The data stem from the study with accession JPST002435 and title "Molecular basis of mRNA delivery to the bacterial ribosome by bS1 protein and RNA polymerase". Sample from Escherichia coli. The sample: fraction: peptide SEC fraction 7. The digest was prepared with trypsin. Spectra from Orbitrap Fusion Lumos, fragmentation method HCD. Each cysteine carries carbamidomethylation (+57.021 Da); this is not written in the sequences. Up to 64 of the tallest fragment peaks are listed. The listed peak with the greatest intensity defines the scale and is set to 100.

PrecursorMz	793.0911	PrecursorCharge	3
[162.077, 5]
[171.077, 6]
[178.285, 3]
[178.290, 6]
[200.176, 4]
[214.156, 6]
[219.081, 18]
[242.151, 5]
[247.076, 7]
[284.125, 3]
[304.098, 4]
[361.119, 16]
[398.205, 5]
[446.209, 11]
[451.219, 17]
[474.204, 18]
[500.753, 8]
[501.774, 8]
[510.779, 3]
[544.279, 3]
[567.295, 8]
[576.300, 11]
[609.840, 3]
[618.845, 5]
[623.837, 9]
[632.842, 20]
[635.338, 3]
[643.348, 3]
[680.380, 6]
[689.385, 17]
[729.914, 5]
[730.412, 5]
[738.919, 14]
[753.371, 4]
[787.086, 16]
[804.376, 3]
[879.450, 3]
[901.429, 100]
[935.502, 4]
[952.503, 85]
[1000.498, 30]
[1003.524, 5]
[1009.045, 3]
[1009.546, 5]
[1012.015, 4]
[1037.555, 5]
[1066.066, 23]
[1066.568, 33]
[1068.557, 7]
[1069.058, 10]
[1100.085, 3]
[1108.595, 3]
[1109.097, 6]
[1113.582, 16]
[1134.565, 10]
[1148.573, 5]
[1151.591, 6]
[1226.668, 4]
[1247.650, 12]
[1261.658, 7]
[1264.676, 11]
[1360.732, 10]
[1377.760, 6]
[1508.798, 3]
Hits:
1. QLINTVHVDMLIVPLRDEEE(+14.02), 0.40
2. none of these, 0.60
Observed mass: 2376.251 Da
What each peak is:
901.429  y7
1000.498  y8
632.842  b11(2+)
219.081  internal-DM-CO
451.219  y7(2+)
689.385  b12(2+)
787.086  parent-H2O(3+)
1113.582  y9
738.919  b13(2+)
1247.650  b11-NH3
576.300  b10(2+)
1264.676  b11
1360.732  b12-NH3
1069.058  y18(2+) isotope
1134.565  b10-NH3
623.837  b11-H2O(2+)
567.295  b10-H2O(2+)
500.753  y8(2+)
501.774  b9-H2O(2+)
247.076  internal-DM
1068.557  y18(2+)
680.380  b12-H2O(2+)
1109.097  b19(2+) isotope
1377.760  b12
1151.591  b10
214.156  a2
730.412  b13-NH3(2+)
1003.524  b9-NH3
162.077  y1
729.914  b13-H2O(2+)
242.151  b2
1226.668  y10
1012.015  y17(2+)
510.779  b9(2+)
1108.595  b19(2+)
1100.085  b19-NH3(2+)
804.376  y6